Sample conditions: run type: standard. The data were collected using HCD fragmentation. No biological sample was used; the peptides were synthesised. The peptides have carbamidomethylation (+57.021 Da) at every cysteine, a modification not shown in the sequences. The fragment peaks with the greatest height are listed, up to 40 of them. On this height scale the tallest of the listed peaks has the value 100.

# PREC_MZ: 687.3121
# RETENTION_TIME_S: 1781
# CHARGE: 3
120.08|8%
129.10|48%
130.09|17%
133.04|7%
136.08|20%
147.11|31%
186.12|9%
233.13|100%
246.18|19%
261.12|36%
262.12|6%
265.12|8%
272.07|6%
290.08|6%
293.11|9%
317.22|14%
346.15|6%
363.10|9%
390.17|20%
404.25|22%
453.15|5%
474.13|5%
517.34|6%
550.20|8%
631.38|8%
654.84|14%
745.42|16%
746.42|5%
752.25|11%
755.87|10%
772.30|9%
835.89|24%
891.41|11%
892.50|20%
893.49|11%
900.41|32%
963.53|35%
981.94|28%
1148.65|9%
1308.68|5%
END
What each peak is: 147.11 y1, 246.18 y2, 317.22 y3, 404.25 y4, 517.34 y5, 631.38 y6, 745.42 y7, 963.53 y9, 1148.65 y11, 1308.68 y12, 654.84 y12++, 755.87 y14++, 835.89 y15++, 900.41 y16++, 981.94 y17++, 261.12 b2, 390.17 b3, 550.20 b4, 752.25 b6, 772.30 b13++, 129.10 y1-H2O, 130.09 y1-NH3, 891.41 y16-H2O++, 233.13 a2, 186.12 int(GK), 265.12 int(YE-CO), 272.07 int(EC-H2O), 290.08 int(EC), 293.11 int(YE), 346.15 int(CGK), 363.10 int(CSD), 453.15 int(YEC), 120.08 immonium F, 133.04 immonium C(cam), 136.08 immonium Y
Assignment: PYECSDCGKAFNNLSAVK - secure
Molecular formula: C87H134N24O30S2 | Calculated monoisotopic mass: 2058.9139 Da | Precursor mass error: +0.3 ppm | Bonds covered: 14 of 17 | Order not shown by the fragments: S5-D6, G8-K9, A10-F11